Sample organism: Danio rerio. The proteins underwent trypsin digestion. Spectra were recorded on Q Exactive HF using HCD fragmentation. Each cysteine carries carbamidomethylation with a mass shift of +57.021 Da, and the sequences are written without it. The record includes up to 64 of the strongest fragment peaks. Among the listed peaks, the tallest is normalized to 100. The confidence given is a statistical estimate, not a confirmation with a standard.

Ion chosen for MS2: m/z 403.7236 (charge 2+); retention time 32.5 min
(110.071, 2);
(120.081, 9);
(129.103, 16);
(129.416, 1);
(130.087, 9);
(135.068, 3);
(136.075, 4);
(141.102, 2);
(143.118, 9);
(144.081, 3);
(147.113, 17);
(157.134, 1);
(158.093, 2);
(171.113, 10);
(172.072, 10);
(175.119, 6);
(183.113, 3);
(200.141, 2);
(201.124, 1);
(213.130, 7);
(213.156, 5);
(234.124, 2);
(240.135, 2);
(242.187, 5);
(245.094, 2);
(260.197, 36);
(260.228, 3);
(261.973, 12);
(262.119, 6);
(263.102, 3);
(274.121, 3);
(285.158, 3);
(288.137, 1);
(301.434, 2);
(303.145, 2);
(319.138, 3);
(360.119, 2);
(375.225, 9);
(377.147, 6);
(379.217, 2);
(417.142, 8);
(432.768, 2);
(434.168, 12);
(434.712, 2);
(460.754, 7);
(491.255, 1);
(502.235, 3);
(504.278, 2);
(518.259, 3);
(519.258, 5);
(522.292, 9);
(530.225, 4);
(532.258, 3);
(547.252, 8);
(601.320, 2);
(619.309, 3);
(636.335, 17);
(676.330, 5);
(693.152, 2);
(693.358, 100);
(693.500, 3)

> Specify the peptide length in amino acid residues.
It has 7 residues.

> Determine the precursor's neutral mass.
First m/z − 1.00728, then × 2: 805.433 Da.

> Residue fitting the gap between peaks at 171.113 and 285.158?
Gap of 114.045 observed, consistent with residue mass 114.043 for asparagine (N).

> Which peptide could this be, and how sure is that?
IGNFDLK (0.99)

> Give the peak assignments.
120.08 is F immonium; 129.10 is y1-H2O; 130.09 is y1-NH3; 143.12 is a2; 147.11 is y1; 171.11 is b2; 172.07 is int GN; 234.12 is int NF-CO; 242.19 is y2-H2O; 260.20 is y2; 262.12 is int NF; 263.10 is int FD; 285.16 is b3; 319.14 is int GNF; 375.23 is y3; 377.15 is int NFD; 434.17 is int GNFD; 504.28 is y4-H2O; 519.26 is a5; 522.29 is y4; 530.23 is b5-NH3; 547.25 is b5; 619.31 is y5-NH3; 636.34 is y5; 676.33 is y6-NH3; 693.36 is y6

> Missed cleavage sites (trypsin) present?
Zero.

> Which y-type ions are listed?
y1, y2, y3, y4, y5 and y6.